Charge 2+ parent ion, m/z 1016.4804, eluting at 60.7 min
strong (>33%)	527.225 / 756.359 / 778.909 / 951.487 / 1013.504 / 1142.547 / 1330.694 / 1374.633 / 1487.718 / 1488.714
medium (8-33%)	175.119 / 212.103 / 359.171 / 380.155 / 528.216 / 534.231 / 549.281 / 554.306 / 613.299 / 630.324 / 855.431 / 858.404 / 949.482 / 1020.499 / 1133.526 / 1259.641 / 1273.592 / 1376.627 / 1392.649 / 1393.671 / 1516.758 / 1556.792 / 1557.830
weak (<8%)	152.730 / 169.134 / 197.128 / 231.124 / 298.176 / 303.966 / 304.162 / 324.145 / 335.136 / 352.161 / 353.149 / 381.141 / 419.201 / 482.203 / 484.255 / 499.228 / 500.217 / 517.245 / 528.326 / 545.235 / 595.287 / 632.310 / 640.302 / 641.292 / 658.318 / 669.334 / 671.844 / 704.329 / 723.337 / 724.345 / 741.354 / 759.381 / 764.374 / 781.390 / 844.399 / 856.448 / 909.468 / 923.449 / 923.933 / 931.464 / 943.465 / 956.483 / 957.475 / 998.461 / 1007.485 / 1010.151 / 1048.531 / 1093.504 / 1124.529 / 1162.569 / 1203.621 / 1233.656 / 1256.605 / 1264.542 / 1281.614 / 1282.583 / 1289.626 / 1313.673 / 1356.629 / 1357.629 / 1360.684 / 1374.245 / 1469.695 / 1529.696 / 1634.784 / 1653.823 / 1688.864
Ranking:
1) EGPNFITMEGTVSDHIER - 99%
PTMs: none | Molecular formula: C86H134N24O31S | Calculated monoisotopic mass: 2030.9368 Da | Explained intensity: 51% | Bond coverage: 14 of 17 | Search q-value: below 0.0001 | Precursor neutral mass: 2030.946 Da | Order taken from the database: E1-G2, P3-N4, H15-I16
Fragment matches:
175.119: y1+
212.103: internal PN
304.162: y2+
359.171: internal PNF
380.155: b4-H2O+
381.141: b4-NH3+
517.245: a5+
527.225: b5-H2O+
528.216: b5-NH3+
545.235: b5+
554.306: y4+
630.324: a6+
640.302: b6-H2O+
641.292: b6-NH3+
658.318: b6+
669.334: y5+
741.354: b7-H2O+
756.359: y6+
855.431: y7+
923.449: y16++
956.483: y8+
1007.485: p-H2O++
1013.504: y9+
1124.529: y10-H2O+
1142.547: y10+
1273.592: y11+
1356.629: y12-H2O+
1357.629: y12-H2O+ 13C
1374.633: y12+
1469.695: y13-H2O+
1487.718: y13+
1488.714: y13+ 13C
1634.784: y14+

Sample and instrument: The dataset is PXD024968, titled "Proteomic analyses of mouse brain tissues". The material is from Mus musculus. Proteins were proteolysed with trypsin. Instrument used: Q Exactive HF. Fragmentation used: HCD.